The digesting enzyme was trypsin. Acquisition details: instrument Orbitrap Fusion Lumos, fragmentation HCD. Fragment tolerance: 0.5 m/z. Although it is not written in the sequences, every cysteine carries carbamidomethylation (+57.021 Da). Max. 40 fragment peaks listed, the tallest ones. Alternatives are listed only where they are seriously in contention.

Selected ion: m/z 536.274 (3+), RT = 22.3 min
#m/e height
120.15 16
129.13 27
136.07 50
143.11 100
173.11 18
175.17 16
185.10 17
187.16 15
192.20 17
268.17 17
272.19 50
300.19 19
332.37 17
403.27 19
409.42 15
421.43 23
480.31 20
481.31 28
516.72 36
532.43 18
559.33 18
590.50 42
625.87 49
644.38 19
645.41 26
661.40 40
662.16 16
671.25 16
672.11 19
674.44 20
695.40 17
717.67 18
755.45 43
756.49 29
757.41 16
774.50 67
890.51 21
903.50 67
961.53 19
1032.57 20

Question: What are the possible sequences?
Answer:
1) ATIAAFAASEGHAHPR (confidence 0.99)

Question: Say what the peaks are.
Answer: 120.15: Imm-F | 173.11: b2 | 175.17: y1 | 268.17: b3-H2O | 272.19: y2 | 409.42: y3 | 480.31: y4 | 481.31: y9++ | 516.72: y10++ | 590.50: y11++ | 625.87: y12++ | 661.40: y13++ | 674.44: y6 | 890.51: y8 | 961.53: y9 | 1032.57: y10